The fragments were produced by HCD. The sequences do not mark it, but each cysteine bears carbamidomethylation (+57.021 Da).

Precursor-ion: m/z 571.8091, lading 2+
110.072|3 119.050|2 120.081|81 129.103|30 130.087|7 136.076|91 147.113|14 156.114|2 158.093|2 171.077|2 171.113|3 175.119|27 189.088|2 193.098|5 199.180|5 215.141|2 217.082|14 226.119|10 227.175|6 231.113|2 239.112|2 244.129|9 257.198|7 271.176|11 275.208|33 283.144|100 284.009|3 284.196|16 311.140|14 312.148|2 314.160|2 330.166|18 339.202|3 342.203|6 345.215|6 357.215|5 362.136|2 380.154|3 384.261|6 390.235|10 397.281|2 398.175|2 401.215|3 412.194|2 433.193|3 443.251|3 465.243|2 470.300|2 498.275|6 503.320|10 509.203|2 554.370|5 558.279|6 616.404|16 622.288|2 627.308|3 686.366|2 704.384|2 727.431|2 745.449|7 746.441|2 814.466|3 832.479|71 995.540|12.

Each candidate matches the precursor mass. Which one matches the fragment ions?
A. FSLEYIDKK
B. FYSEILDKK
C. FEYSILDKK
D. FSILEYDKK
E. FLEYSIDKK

Option B: FYSEILDKK. How many b and y ions match? 6 for A, 11 for B, 7 for C, 5 for D and 6 for E.

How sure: almost certain, 99%
Peak identities:
283.144	a2
136.076	imm. Y
120.081	imm. F
832.479	y7
275.208	y2
129.103	y1-H2O
330.166	int. SEI
616.404	y5
217.082	int. SE
147.113	y1
311.140	b2
995.540	y8
503.320	y4
390.235	y3
244.129	int. DK
257.198	y2-H2O
745.449	y6
130.087	y1-NH3
498.275	y8²⁺
227.175	int. IL
342.203	int. ILD
199.180	int. IL-CO
357.215	int. LDK
814.466	y7-H2O
443.251	int. SEIL
622.288	b5-H2O
189.088	int. SE-CO
398.175	b3
727.431	y6-H2O
509.203	b4-H2O
470.300	int. ILDK